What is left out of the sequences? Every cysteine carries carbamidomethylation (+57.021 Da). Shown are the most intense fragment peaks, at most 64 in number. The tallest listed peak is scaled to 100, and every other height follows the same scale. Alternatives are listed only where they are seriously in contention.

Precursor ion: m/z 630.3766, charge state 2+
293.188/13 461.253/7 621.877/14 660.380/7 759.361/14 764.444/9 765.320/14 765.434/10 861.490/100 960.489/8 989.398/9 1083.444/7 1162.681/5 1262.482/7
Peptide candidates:
1. VSVLPSGGFLRK (about even)
Peak assignments:
660.380  y(6)-NH3
764.444  y(7)
861.490  y(8)

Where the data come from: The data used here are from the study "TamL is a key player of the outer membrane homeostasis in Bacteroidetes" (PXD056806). The material is from Flavobacterium johnsoniae. Recorded for this sample: medium: CYE medium. Digestion was done with trypsin. The instrument used was timsTOF Pro.